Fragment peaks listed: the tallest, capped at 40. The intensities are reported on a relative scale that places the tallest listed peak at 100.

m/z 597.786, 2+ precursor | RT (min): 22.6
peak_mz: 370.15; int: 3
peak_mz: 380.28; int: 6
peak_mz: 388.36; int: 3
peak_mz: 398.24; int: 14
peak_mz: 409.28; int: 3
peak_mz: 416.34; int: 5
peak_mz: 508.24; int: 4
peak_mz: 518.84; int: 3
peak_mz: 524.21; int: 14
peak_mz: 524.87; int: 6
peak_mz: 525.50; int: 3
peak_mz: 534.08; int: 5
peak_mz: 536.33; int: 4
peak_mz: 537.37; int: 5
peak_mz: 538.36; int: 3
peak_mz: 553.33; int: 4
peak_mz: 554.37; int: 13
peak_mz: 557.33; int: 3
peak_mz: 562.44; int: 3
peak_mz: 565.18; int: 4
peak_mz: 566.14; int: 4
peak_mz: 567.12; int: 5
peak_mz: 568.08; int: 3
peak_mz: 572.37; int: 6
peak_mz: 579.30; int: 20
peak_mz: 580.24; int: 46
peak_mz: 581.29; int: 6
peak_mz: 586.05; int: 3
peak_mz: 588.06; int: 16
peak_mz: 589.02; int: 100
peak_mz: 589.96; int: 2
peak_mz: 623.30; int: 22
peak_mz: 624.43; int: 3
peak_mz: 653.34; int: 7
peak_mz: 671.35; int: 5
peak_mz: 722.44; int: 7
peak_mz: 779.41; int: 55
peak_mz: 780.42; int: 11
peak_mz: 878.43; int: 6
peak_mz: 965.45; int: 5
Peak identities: 398.24 (b5-H2O), 409.28 (y3), 416.34 (b5), 524.21 (y4), 554.37 (b7-H2O), 562.44 (y11²⁺), 572.37 (b7), 589.02 (prec-H2O²⁺), 623.30 (y5), 624.43 (y5 13C), 653.34 (b8-H2O), 671.35 (b8), 722.44 (y6), 779.41 (y7), 780.42 (y7 13C), 878.43 (y8), 965.45 (y9)
Rank 1: AGTSVGVVDM[Oxidation]DK, 99%
Chemical formula: C48H83N13O20S
Intensity explained: 64%
Cleavages seen: 8 of 11
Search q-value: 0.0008
Observed mass: 1193.557 Da
Stretches of unproven order: G2-T3, M10-K12

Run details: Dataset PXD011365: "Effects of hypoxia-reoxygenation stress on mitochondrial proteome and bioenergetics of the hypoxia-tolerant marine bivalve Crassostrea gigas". Source organism: Magallana gigas. The sample: material: gill mitochondria. Enzymatic digestion was performed using trypsin. Fragmentation technique: CID. Low-resolution MS/MS; allow 0.5 m/z on fragment masses.